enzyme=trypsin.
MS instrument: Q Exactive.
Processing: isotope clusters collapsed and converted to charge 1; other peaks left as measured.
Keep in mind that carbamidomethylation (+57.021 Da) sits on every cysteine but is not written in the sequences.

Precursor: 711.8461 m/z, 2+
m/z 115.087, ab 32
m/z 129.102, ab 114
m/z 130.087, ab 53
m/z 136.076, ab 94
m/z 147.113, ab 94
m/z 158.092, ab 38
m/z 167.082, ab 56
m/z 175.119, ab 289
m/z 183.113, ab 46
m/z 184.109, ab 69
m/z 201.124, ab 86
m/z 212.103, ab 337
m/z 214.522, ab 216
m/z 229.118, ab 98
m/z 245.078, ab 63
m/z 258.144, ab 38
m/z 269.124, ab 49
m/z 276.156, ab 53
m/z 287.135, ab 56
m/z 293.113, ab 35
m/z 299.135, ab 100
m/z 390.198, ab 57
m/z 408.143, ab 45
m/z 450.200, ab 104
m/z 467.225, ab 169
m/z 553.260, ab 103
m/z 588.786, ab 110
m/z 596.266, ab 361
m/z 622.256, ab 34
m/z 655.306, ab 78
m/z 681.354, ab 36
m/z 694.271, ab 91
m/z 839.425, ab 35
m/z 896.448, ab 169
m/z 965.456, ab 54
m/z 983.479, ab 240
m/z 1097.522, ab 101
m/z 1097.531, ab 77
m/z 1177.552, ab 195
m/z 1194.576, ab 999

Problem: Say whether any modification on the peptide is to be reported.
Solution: No.

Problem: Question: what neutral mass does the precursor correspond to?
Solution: Subtract 1.00728 from the m/z and multiply the result by 2: 1421.678 Da.

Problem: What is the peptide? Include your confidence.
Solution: IDPNSGGTKYNEK
Probability: 99%

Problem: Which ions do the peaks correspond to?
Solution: y11 (1194.58); internal PN (212.10); y9 (983.48); y11-NH3 (1177.55); y8 (896.45); y1-H2O (129.10); y11-H2O 2+ (588.79); y4 (553.26); y10 (1097.52); internal PNS (299.14); b2 (229.12); y1 (147.11); immonium Y (136.08); a2 (201.12); y12 2+ (655.31); internal PN-CO (184.11); y3 (390.20); y1-NH3 (130.09); y2 (276.16); y2-H2O (258.14); y5 (681.35); y7 (839.43)